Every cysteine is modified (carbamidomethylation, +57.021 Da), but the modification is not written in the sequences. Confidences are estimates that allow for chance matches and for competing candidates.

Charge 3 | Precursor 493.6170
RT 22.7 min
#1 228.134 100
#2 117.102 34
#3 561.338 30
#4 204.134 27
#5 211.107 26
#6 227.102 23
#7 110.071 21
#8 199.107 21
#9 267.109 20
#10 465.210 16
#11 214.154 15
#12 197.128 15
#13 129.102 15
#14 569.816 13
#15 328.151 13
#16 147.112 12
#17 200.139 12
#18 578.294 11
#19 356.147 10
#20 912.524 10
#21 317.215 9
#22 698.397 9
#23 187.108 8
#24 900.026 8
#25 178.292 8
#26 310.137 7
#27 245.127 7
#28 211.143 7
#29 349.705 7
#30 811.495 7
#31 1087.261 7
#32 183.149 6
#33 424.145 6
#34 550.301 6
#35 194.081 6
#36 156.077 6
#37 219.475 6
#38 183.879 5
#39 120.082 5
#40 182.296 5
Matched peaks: 228.13 -> b2, 561.34 -> y5, 204.13 -> y2, 211.11 -> b2-NH3, 227.10 -> internal-PE, 110.07 -> H immonium, 199.11 -> internal-PE-CO, 129.10 -> y1-H2O, 569.82 -> y10(2+), 328.15 -> internal-PET, 147.11 -> y1, 200.14 -> a2, 578.29 -> internal-PETIH, 912.52 -> y8, 317.22 -> y3, 698.40 -> y6, 187.11 -> y2-NH3, 310.14 -> internal-PET-H2O, 245.13 -> internal-PF, 211.14 -> internal-LP, 349.71 -> y6(2+), 183.15 -> internal-LP-CO, 120.08 -> F immonium
Best match: VQLPETIHPFIGK
Confidence: very high
Mods: none
Formula: C70H111N17O18
Monoisotopic mass: 1477.8293 Da
Error: -0.1 ppm
Intensity explained: 69%
Cleavages seen: 8 of 12
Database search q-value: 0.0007
Protein: DNA primase (prim1.S, Q800A4)
Location: 204-216
Neutral mass: 1477.829 Da
Order not fixed by the main ion series: V1-Q2, P4-E5, T6-I7, P9-F10

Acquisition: The sample derives from Xenopus laevis. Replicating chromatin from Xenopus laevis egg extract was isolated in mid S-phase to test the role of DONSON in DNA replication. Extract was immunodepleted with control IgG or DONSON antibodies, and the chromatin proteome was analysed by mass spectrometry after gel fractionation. Recorded for this sample: material: egg extract replicating chromatin; fraction: band 09. Protein digestion was performed with trypsin. Mass spectrometer used: Orbitrap Fusion Lumos.